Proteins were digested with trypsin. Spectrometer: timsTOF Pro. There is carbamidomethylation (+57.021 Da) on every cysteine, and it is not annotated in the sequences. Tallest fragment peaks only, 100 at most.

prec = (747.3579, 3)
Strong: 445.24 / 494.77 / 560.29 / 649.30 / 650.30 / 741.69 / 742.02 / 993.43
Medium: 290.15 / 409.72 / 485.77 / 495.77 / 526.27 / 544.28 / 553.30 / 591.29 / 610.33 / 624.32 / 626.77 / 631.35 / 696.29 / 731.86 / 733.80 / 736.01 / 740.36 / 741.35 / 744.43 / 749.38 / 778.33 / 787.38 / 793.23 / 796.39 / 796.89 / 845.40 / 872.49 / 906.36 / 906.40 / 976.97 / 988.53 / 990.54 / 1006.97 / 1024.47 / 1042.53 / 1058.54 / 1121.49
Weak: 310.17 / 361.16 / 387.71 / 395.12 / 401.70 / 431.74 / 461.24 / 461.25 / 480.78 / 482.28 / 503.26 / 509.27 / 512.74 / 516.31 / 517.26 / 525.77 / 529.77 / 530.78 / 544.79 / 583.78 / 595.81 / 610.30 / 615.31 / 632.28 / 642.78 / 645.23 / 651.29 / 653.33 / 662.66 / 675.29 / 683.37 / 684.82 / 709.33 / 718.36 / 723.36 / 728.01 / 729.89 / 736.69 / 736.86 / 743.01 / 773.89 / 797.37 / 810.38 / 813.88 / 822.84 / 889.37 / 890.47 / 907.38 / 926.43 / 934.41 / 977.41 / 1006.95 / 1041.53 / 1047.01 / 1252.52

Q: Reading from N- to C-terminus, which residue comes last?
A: Arginine, i.e. R.

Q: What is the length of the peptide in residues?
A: The peptide is 19 residues long.

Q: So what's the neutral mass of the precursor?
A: 2239.052 Da, from (m/z − 1.00728) × 3.

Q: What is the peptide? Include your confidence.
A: QAIRPDHAVMQSQEPFDDR
Estimated confidence: 0.99

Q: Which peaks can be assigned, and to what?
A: 742.02 (precursor-NH3+++ iso1); 741.69 (precursor-NH3+++); 494.77 (b9++); 445.24 (b8++); 560.29 (b10++); 993.43 (y8); 649.30 (y5); 906.40 (y7); 796.89 (b14++ iso1); 796.39 (b14++); 624.32 (b11++); 741.35 (precursor-H2O+++); 1121.49 (y9); 988.53 (b9); 1024.47 (b18-H2O++); 778.33 (y6); 731.86 (b13++); 409.72 (b7++); 290.15 (y2); 626.77 (y10++); 485.77 (b9-H2O++); 787.38 (b14-H2O++); 651.29 (internal PDHAVM); 723.36 (b13-NH3++); 1252.52 (y10); 615.31 (b11-H2O++); 889.37 (y7-NH3)

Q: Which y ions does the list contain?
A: y2, y5, y6, y7, y8, y9 and y10.